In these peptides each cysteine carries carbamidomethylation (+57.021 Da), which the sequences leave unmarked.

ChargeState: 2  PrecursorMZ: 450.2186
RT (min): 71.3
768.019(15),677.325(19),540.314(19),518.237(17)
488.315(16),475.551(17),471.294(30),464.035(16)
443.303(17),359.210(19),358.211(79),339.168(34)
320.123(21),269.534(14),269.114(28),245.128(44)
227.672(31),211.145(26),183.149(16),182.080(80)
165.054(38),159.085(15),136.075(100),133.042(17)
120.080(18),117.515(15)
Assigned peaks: 182.080 y1 | 269.114 y2 | 211.145 b2 | 358.211 b3 | 471.294 b4 | 183.149 a2 | 443.303 a4 | 245.128 int(PF) | 120.080 imm(F) | 133.042 imm(C(cam)) | 136.075 imm(Y)
Match: LPFICSY (99%)
Elemental formula: C43H62N8O11S
Monoisotopic mass: 898.4259 Da
Bond coverage: 5 of 6
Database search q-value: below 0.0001
Protein: Bone marrow proteoglycan (PRG2, P13727)
Position in protein: 216-222
Protein's organism: Homo sapiens
Observed mass: 898.423 Da

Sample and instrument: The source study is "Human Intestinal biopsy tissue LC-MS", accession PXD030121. Sampled organism(s): Homo sapiens. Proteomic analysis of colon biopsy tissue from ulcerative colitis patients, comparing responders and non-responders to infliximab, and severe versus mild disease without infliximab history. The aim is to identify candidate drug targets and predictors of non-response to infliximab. Sample details: material: colon biopsy tissue; clinical group: severe ulcerative colitis; treatment: none (no infliximab history). Cleaved with trypsin. Instrument = Orbitrap Exploris 480; fragmentation = HCD.